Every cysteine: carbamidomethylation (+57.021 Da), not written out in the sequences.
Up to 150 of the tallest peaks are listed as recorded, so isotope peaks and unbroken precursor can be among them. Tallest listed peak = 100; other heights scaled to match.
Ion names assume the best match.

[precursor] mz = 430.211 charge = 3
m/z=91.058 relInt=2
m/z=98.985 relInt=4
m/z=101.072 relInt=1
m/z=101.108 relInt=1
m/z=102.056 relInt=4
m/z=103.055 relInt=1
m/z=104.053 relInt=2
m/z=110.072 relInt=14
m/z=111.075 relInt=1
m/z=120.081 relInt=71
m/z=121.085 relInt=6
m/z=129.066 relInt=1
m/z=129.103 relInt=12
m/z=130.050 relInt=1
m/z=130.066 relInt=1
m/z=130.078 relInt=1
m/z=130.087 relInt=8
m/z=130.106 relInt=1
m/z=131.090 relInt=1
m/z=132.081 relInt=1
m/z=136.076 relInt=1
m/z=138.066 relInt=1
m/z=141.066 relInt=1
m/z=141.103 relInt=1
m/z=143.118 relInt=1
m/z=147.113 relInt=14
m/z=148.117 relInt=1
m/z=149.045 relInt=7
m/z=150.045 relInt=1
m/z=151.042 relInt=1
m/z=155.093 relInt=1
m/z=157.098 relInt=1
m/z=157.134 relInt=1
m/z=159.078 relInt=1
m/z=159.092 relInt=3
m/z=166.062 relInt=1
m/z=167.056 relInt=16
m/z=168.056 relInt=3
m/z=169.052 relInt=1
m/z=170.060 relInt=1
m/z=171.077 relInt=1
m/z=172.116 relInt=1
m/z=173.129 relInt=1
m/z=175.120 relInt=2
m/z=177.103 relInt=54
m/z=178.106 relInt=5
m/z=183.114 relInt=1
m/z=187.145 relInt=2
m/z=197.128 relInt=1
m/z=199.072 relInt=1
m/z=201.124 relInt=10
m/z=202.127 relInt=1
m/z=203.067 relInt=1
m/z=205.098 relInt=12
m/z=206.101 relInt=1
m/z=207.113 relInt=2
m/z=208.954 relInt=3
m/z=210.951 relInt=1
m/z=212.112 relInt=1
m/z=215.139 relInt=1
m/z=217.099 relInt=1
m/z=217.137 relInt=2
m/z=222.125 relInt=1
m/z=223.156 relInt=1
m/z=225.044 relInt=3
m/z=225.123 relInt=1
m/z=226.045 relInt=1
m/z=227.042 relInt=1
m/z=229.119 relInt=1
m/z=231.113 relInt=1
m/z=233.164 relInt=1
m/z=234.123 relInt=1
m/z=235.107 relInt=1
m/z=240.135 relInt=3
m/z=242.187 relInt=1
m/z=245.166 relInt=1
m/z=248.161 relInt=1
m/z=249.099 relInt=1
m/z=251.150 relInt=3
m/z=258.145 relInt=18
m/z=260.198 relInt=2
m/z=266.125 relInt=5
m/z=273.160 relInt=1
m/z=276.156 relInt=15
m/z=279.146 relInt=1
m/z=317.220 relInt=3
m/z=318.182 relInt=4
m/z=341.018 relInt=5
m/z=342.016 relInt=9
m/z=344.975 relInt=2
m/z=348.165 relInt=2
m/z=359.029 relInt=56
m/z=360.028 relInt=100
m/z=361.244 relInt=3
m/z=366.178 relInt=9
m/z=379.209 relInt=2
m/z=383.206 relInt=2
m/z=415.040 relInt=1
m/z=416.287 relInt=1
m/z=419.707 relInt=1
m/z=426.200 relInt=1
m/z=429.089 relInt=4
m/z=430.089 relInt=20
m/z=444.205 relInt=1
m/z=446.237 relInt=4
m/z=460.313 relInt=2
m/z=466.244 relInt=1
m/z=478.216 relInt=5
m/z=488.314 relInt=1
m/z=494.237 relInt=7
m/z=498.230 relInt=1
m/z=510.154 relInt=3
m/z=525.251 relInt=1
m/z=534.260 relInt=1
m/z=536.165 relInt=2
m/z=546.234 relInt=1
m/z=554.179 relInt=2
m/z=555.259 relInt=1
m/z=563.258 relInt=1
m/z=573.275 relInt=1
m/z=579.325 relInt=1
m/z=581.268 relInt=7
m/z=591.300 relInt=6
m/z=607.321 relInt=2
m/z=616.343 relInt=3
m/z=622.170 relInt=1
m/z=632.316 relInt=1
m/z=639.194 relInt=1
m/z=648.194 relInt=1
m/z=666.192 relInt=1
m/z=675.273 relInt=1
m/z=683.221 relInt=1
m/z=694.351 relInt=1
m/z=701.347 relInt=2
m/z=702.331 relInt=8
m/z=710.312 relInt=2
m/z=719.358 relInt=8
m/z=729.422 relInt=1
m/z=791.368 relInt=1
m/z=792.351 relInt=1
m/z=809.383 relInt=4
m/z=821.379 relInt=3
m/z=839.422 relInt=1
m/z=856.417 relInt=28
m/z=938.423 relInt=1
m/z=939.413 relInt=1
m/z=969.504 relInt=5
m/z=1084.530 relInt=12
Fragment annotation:
- y(1), 147.113
- y(2), 276.156
- y(4), 478.216
- y(5), 591.300
- y(6), 719.358
- y(7), 856.417
- y(8), 969.504
- y(9), 1084.530
- b(2), 205.098
- y(1)-H2O, 129.103
- y(1)-NH3, 130.087
- y(2)-H2O, 258.145
- y(2)-NH3++, 130.066
- y(6)-H2O, 701.347
- y(6)-NH3, 702.331
- y(7)-H2O++, 419.707
- y(9)-NH3++, 534.260
- b(9)-H2O++, 498.230
- a(2), 177.103
- int(LS-CO), 173.129
- int(LS-H2O), 183.114
- int(LS), 201.124
- int(SD), 203.067
- int(IH-CO), 223.156
- int(DI), 229.119
- int(IH), 251.150
- int(HQ), 266.125
- int(DIH), 366.178
- int(IHQ), 379.209
- int(HQLS), 466.244
- int(DIHQ), 494.237
- immonium Q, 101.072
- immonium K, 101.108
- immonium E, 102.056
- immonium H, 110.072
- immonium F, 120.081
- immonium H M+1, 111.075
- immonium F M+1, 121.085
- y(1)-NH3 M+1, 131.090
- y(1) M+1, 148.117
- a(2) M+1, 178.106
- int(LS) M+1, 202.127
- b(2) M+1, 206.101
Peptide call: GFDIHQLSDEK - 99%
Mods: none; Molecular formula: C56H85N15O20; Monoisotopic mass: 1287.6095 Da; Intensity explained: 51%; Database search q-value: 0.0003; From protein: DEAD/DEAH box helicase family protein (HWQ14_10605, A0A7H8UE78); Location: 806-816; Measured neutral mass: 1287.611 Da

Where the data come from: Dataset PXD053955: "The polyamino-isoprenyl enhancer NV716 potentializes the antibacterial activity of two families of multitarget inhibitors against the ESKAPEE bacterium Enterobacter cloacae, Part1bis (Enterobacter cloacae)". The sample was prepared from Enterobacter cloacae. Recorded for this sample: strain: ATCC 23355; material: cell lysate; extract: streptavidin enrichment of click-labelled proteins. Digestion of the proteins employed trypsin. Tandem mass spectra were obtained on Q Exactive Plus. Peaks come from MaxQuant's processed lists, in which most multiply charged fragments are given as 1+.